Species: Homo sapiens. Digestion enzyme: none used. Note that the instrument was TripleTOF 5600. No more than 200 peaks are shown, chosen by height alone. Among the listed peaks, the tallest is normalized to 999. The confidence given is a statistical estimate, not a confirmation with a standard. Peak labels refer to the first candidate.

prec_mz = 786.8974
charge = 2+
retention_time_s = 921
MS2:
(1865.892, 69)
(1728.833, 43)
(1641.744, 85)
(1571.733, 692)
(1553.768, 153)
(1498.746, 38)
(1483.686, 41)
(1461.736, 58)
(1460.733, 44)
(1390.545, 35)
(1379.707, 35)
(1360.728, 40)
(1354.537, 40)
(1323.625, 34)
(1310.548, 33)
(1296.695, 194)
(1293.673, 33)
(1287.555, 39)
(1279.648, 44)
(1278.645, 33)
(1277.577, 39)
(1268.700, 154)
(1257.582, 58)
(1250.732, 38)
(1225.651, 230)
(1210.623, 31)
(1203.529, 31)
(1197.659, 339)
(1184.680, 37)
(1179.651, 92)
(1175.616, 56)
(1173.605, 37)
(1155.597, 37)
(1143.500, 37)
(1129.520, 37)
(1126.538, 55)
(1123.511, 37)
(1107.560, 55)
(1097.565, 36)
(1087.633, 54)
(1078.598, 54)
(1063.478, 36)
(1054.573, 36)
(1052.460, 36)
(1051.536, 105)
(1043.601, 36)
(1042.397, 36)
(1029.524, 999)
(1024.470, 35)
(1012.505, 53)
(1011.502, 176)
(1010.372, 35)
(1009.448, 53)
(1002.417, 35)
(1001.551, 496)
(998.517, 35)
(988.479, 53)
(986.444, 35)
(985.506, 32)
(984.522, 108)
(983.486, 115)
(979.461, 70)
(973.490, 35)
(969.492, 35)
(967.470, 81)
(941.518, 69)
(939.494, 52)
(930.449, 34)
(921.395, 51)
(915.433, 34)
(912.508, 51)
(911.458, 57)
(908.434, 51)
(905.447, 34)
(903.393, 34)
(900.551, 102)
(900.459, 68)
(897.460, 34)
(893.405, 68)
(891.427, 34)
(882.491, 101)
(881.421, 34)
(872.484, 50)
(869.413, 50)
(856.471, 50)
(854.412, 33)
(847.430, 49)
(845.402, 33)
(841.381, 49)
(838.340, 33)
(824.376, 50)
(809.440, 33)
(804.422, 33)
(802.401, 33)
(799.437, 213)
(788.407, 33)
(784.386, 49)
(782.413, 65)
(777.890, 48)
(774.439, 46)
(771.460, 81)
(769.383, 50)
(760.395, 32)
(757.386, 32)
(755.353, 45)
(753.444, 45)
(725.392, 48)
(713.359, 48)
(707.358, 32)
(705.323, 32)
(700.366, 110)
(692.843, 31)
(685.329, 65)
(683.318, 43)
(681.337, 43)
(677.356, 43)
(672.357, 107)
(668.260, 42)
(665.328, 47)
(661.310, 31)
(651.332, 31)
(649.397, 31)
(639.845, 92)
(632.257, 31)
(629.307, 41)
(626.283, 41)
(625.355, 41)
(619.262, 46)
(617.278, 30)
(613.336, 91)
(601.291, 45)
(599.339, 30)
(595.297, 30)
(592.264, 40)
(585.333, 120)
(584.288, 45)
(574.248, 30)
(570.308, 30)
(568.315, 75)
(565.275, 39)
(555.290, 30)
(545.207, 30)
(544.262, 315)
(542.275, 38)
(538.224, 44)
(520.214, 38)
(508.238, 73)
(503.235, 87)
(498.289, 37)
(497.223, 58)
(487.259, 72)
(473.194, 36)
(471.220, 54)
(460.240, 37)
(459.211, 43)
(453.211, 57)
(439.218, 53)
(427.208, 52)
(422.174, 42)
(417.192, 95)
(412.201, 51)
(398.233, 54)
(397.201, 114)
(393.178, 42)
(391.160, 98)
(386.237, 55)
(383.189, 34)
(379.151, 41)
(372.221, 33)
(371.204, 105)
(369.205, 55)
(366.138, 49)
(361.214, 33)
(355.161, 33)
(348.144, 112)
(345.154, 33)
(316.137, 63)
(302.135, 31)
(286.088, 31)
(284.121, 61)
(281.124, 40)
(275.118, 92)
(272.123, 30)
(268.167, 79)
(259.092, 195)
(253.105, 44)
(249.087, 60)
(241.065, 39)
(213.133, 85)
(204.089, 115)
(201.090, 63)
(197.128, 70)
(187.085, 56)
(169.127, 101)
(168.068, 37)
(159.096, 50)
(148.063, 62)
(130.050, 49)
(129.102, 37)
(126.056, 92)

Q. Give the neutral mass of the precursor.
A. 1571.780 Da, calculated as (m/z − 1.00728) × 2.

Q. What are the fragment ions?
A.
148.063 y1
348.144 y3
544.262 y5
398.233 b3
613.336 b6
700.366 b7
799.437 b8
900.459 b9
1029.524 b10
1126.538 b11
1225.651 b12
1296.695 b13
713.359 b14++
130.050 y1-H2O
259.092 y2-H2O
683.318 b7-NH3
782.413 b8-NH3
882.491 b9-H2O
1011.502 b10-H2O
555.290 b11-NH3++
1278.645 b13-H2O
1279.648 b13-NH3
639.845 b13-H2O++
872.484 a9
1197.659 a12
1268.700 a13
777.890 prec-H2O++
268.167 PVA internal
397.201 EPVA internal
417.192 SVTE internal
1012.505 b10-H2O isotope

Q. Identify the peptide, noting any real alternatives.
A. QLRSGASVTEPVAEE
P(correct): 0.99
Lower-ranked matches: none found

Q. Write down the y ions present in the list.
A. y1, y3 and y5.